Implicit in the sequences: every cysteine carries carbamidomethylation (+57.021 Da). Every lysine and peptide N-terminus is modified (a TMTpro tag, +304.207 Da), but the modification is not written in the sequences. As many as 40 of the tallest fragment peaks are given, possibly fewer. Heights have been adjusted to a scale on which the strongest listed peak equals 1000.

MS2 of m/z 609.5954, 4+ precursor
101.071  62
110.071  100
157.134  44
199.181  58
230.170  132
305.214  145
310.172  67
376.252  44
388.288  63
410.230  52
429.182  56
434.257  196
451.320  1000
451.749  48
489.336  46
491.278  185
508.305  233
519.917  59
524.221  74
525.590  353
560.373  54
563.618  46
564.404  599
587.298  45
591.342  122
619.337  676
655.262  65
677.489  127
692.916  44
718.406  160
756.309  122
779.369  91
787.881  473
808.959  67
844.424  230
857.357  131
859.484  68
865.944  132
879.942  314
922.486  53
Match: EGQVTTMHRDDLALLK
Estimated probability: 99%
Mass error: +1.1 ppm; Matched intensity: 77%; Backbone bonds with an ion: 11 of 15; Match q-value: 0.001; From protein: ATP-dependent RNA helicase SUPV3L1, mitochondrial (Supv3l1, Q80YD1); Neutral mass: 2434.352 Da; Order not fixed by the main ion series: T6-M7, H8-D11
Fragment assignments:
- immonium Q, 101.071
- immonium H, 110.071
- whole tag, 305.214
- b1, 434.257
- y1, 451.320
- b2, 491.278
- int HRDD, 524.221
- b11+++, 525.590
- y2, 564.404
- a3, 591.342
- b3, 619.337
- y3, 677.489
- y9++, 692.916
- b4, 718.406
- b11-NH3++, 779.369
- b11++, 787.881
- y11++, 808.959
- b12++, 844.424
- y12++, 859.484
- b13++, 879.942

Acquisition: The sample analysed here came from Mus musculus. The study profiles the proteome and phosphoproteome of murine hematopoietic progenitor cells carrying different Csnk1a1 genotypes: wild type, heterozygous floxed, Cre-excised haploinsufficient (modelling del(5q) MDS) and the E98V point mutant. All genotypes were multiplexed with TMTpro 16-plex labelling, and the pooled peptides were high-pH fractionated, with phosphopeptides enriched for the phosphoproteome. Sample details: material: hematopoietic progenitor cells; extract: total proteome; mixed genotypes: Csnk1a1 wild type, heterozygous floxed, haploinsufficient, E98V mutant; fraction: 28. The peptides result from digestion with trypsin. Tandem mass spectra were obtained on Orbitrap Exploris 480 by means of HCD fragmentation.